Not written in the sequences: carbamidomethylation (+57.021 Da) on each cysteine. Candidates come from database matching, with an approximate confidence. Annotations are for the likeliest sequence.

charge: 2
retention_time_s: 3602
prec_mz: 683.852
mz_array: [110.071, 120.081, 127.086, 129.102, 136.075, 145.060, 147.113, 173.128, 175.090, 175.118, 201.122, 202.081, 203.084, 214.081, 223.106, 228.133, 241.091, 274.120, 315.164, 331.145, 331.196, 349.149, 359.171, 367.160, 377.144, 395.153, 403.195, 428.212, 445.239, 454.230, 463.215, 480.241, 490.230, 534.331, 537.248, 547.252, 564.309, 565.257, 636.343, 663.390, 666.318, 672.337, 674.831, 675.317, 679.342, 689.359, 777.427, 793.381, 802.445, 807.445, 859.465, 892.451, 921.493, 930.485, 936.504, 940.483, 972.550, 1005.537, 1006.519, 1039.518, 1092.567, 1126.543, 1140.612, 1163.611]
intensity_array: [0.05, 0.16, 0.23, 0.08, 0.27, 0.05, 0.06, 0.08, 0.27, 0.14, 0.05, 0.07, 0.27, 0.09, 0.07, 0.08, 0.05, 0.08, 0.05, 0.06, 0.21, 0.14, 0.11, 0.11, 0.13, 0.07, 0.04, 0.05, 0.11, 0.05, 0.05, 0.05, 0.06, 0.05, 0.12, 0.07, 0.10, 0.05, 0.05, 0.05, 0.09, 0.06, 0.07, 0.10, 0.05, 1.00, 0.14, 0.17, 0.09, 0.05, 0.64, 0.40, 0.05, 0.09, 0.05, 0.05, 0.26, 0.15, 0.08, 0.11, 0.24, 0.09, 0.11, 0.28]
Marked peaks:
147.113  y1 +K
331.196  y3 +PS
445.239  y4 +N
689.359  y6 +PF
802.445  y7 +I
859.465  y8 +G
972.550  y9 +L
145.060  b2 +GS
395.153  b4 +SY
565.257  b6 +LG
129.102  y1-H2O
428.212  y4-NH3
672.337  y6-NH3
214.081  b3-H2O
377.144  b4-H2O
490.230  b5-H2O
547.252  b6-H2O
367.160  a4
359.171  internal-PFN
120.081  F immonium
136.075  Y immonium
Possible sequences:
  GSSYLGIPFNPSK, firm, 99%
Modifications: none
Protein match: Geranylgeranyl transferase type-1 subunit beta (PGGT1B, P53609)

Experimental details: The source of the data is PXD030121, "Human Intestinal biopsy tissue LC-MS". Taxon: Homo sapiens. Conditions of this sample: material: colon biopsy tissue; clinical group: severe ulcerative colitis; treatment: none (no infliximab history). Digestion of the proteins employed trypsin. Note that the data were acquired on Orbitrap Exploris 480 with HCD fragmentation.